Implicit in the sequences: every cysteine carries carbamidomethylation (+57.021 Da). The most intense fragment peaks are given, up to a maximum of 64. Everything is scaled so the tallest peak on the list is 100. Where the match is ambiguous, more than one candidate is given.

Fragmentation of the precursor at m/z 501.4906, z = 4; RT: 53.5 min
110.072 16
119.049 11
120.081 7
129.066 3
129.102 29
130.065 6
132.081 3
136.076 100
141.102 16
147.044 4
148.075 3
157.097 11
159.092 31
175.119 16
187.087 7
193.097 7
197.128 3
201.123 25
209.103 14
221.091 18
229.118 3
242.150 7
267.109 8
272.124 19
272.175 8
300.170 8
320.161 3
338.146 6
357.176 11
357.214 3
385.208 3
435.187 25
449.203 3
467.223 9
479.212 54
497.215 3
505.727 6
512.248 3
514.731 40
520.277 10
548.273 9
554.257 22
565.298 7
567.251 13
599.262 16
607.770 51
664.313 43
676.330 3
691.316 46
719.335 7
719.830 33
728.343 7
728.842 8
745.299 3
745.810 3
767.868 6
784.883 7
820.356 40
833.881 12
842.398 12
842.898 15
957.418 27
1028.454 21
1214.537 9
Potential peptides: {"YGVDLQLWAHEHSYER": 0.99}
Mods: none; Theoretical neutral mass: 2001.9333 Da; Precursor error: -0.0 ppm; Explained intensity: 89%; Bonds covered: 13 of 15; Protein: Acid phosphatase type 7 (ACP7, Q6ZNF0); Position in protein: 324-339; Organism: Homo sapiens; Neutral mass: 2001.933 Da; Order not fixed by the main ion series: Y1-G2, Y14-E15
Fragment ions: 110.072 -> imm(H), 129.102 -> GV-CO internal, 136.076 -> imm(Y), 157.097 -> GV internal, 159.092 -> imm(W), 175.119 -> y1, 193.097 -> a2, 201.123 -> DL-CO internal, 209.103 -> AH internal, 221.091 -> b2, 229.118 -> DL internal, 242.150 -> LQ internal, 267.109 -> HE internal, 272.124 -> GVD internal, 272.175 -> LW-CO internal, 300.170 -> LW internal, 320.161 -> b3, 338.146 -> AHE internal, 357.176 -> DLQ internal, 385.208 -> GVDL internal, 435.187 -> b4, 467.223 -> y3, 479.212 -> y7²⁺, 505.727 -> y8-H2O²⁺, 514.731 -> y8²⁺, 520.277 -> a5, 548.273 -> b5, 554.257 -> y4, 599.262 -> y9-NH3²⁺, 607.770 -> y9²⁺, 664.313 -> y10²⁺, 676.330 -> b6, 691.316 -> y5, 719.335 -> y11-H2O²⁺, 719.830 -> y11-NH3²⁺, 728.343 -> y11²⁺, 728.842 -> y11²⁺+i, 784.883 -> y12²⁺, 820.356 -> y6, 833.881 -> y13-NH3²⁺, 842.398 -> y13²⁺, 842.898 -> y13²⁺+i, 957.418 -> y7, 1028.454 -> y8, 1214.537 -> y9

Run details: The origin of the sample is Homo sapiens. Proteins were cut into peptides with trypsin. The data were collected using HCD fragmentation.